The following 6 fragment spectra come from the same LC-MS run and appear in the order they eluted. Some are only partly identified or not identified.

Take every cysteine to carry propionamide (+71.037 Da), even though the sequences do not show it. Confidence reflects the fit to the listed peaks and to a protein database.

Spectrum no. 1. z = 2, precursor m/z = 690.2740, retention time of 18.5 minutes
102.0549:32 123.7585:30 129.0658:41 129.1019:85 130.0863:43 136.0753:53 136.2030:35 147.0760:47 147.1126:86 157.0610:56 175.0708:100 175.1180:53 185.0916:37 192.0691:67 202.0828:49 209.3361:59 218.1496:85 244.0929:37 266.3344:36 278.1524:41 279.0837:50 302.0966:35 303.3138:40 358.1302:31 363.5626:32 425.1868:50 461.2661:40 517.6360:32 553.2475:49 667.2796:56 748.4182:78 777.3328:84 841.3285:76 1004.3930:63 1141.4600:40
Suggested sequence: SSSNYCNQM[+15.9949]MK [moderate, 75%]; SSSNYCNQMM[+15.9949]K [very weak, 25%]
The site of the modification is ambiguous.
Protein's organism: Bos taurus
Annotation, assuming the first: [(129.1019, "y1-H2O"), (130.0863, "y1-NH3"), (136.0753, "imm(Y)"), (147.0760, "a2"), (147.1126, "y1"), (157.0610, "b2-H2O"), (175.0708, "b2"), (202.0828, "internal SN"), (244.0929, "b3-H2O"), (278.1524, "y2"), (279.0837, "internal M[+15.9949]M"), (358.1302, "b4-H2O"), (425.1868, "y3"), (553.2475, "y4"), (667.2796, "y5"), (777.3328, "y6-CH4SO"), (841.3285, "y6"), (1004.3930, "y7")]

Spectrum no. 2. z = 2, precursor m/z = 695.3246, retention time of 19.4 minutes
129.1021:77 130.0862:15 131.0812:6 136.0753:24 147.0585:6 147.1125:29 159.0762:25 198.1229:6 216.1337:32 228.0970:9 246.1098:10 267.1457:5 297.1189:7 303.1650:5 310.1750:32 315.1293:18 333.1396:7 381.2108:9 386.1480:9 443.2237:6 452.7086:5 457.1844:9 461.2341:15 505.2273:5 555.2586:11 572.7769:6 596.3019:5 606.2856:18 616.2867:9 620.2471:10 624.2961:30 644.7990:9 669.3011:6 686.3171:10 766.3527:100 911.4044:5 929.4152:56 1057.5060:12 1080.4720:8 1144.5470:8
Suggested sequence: TGSSKYPNCAYK [very strong, 99%]
Explained intensity: 96% | Protein's organism: Bos taurus | Residues whose order the peaks leave open: none
Annotation: [(129.1021, "y1-H2O"), (130.0862, "y1-NH3"), (131.0812, "a2"), (136.0753, "imm(Y)"), (147.1125, "y1"), (159.0762, "b2"), (198.1229, "internal SK-H2O"), (216.1337, "internal SK"), (228.0970, "b3-H2O"), (246.1098, "b3"), (303.1650, "internal SSK"), (310.1750, "y2"), (315.1293, "b4-H2O"), (333.1396, "b4"), (381.2108, "y3"), (386.1480, "internal PNC"), (443.2237, "b5-H2O"), (457.1844, "internal PNCA"), (461.2341, "b5"), (505.2273, "b9++"), (555.2586, "y4"), (572.7769, "y9++"), (596.3019, "a6"), (606.2856, "b6-H2O"), (616.2867, "y10++"), (620.2471, "internal PNCAY"), (624.2961, "b6"), (644.7990, "y11++"), (669.3011, "y5"), (686.3171, "parent-H2O++"), (766.3527, "y6"), (929.4152, "y7"), (1057.5060, "y8"), (1080.4720, "b10"), (1144.5470, "y9")]

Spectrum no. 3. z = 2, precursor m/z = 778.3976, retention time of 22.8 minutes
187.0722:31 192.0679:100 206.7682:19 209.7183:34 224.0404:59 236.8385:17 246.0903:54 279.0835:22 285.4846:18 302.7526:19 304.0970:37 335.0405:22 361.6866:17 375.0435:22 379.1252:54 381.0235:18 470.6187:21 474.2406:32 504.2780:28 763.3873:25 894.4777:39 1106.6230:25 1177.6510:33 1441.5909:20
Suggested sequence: TTQANKHIIVACEG [strong, 85%]; something else [very weak, 15%]
Explained intensity: 31% | Protein's organism: Bos taurus | Residues whose order the peaks leave open: T1-I8, C12-G14
Annotation: [(187.0722, "y2-H2O"), (379.1252, "y3"), (504.2780, "b9++"), (763.3873, "b7-H2O"), (894.4777, "b8"), (1106.6230, "b10"), (1177.6510, "b11")]

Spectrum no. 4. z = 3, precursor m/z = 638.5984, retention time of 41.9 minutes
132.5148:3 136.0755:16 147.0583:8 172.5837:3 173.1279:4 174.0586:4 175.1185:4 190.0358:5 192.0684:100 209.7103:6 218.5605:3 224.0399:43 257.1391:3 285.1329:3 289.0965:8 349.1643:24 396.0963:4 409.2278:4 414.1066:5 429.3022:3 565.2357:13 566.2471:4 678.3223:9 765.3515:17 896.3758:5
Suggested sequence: NCYQSYSTMSITDCR [strong, 90%]
Explained intensity: 30% | Protein's organism: Bos taurus | Residues whose order the peaks leave open: N1-C2, Y3-M9, T12-D13
Annotation: [(136.0755, "imm(Y)"), (175.1185, "y1"), (289.0965, "b2"), (349.1643, "y2"), (565.2357, "y4"), (678.3223, "y5"), (765.3515, "y6")]

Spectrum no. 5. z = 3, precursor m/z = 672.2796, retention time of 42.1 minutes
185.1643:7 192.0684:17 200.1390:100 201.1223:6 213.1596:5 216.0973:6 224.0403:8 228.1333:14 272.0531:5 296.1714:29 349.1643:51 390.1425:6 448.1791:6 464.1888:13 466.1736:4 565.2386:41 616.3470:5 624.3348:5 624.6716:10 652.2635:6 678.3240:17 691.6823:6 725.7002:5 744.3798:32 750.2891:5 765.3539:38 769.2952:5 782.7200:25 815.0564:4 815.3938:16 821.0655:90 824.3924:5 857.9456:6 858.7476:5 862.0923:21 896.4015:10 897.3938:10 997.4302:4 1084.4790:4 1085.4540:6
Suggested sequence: TNCYQSYSTMSITDCR [very strong, 99%]
Explained intensity: 30% | Protein's organism: Bos taurus | Residues whose order the peaks leave open: T1-N2, Y4-Y7, C15-R16
Annotation: [(216.0973, "b2"), (349.1643, "y2"), (390.1425, "b3"), (464.1888, "y3"), (466.1736, "internal CYQ"), (565.2386, "y4"), (678.3240, "y5"), (750.2891, "b6-H2O"), (765.3539, "y6"), (896.4015, "y7"), (997.4302, "y8"), (1084.4790, "y9")]

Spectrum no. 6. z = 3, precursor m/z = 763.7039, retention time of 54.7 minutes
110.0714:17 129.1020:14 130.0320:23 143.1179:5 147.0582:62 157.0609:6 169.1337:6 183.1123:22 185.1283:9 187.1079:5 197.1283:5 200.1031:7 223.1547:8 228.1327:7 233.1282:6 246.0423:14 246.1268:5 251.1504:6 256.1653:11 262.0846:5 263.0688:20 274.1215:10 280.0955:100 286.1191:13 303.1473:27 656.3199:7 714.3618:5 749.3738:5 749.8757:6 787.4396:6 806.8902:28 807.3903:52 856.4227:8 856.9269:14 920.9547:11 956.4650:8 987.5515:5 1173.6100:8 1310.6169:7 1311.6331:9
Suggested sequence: CKPVNTFVHESLADVQAVCS [strong, 90%]
Explained intensity: 66% | Protein's organism: Bos taurus | Residues whose order the peaks leave open: C1-K2, P3-T6, F7-A13, Q16-V18, C19-S20
Annotation: [(110.0714, "imm(H)"), (147.0582, "a1"), (169.1337, "internal PV-CO"), (185.1283, "internal LA"), (197.1283, "internal PV"), (200.1031, "internal QA"), (228.1327, "internal VQ"), (246.1268, "internal VC-CO"), (262.0846, "y2-H2O"), (274.1215, "internal VC"), (280.0955, "y2"), (286.1191, "b2-NH3"), (303.1473, "b2"), (714.3618, "b6"), (749.3738, "b13++"), (749.8757, "b13++ isotope"), (806.8902, "b14++"), (807.3903, "b14++ isotope"), (856.4227, "b15++"), (856.9269, "b15++ isotope")]

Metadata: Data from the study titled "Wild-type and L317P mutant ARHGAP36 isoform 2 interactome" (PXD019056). The sample analysed here came from Mus musculus. Protease: trypsin.